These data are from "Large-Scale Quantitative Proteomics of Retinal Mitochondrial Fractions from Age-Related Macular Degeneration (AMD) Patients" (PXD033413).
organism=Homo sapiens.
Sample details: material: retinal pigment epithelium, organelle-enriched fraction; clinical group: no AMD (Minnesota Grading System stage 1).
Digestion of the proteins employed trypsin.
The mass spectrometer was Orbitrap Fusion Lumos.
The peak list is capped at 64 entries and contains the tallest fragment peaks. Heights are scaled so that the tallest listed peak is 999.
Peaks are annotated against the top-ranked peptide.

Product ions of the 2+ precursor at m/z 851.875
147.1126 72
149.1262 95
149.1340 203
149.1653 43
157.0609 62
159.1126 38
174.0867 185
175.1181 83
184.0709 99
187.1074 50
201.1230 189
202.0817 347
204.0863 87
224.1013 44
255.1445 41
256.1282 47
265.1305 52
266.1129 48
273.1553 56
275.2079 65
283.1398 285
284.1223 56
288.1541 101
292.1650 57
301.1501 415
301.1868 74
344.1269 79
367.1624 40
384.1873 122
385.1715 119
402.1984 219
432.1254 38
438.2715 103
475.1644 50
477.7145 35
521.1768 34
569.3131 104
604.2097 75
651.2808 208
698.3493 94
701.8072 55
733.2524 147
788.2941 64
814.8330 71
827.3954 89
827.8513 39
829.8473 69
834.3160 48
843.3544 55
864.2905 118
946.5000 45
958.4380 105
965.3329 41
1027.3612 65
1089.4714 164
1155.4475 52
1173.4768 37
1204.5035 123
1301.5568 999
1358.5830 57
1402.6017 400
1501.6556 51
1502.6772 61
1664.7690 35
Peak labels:
m/z 147.1126: y1
m/z 159.1126: internal SV-CO
m/z 174.0867: a2
m/z 184.0709: b2-H2O
m/z 187.1074: internal SV
m/z 201.1230: internal VT
m/z 202.0817: b2
m/z 273.1553: a3
m/z 275.2079: y2
m/z 283.1398: b3-H2O
m/z 284.1223: b3-NH3
m/z 288.1541: internal SVT
m/z 292.1650: internal YK
m/z 301.1501: b3
m/z 344.1269: internal PDM
m/z 384.1873: b4-H2O
m/z 385.1715: b4-NH3
m/z 402.1984: b4
m/z 438.2715: y3
m/z 475.1644: internal PDMM
m/z 521.1768: internal MMEE
m/z 569.3131: y4
m/z 604.2097: internal PDMME
m/z 651.2808: y10++
m/z 698.3493: y5
m/z 701.8072: y11++
m/z 733.2524: internal PDMMEE
m/z 827.3954: y6
m/z 843.3544: precursor-NH3++
m/z 958.4380: y7
m/z 1089.4714: y8
m/z 1204.5035: y9
m/z 1301.5568: y10
m/z 1402.6017: y11
m/z 1501.6556: y12
Candidate sequences:
* NSVTPDMMEEMYKK [0.99]
Modifications: none; Elemental formula: C71H115N17O25S3; Calculated mass: 1701.7412 Da; Matched intensity: 75%; Bond coverage: 12 of 13; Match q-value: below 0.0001; From protein: Large ribosomal subunit protein uL18 (RPL5, P46777); Residues: 229-242; Taxon: Homo sapiens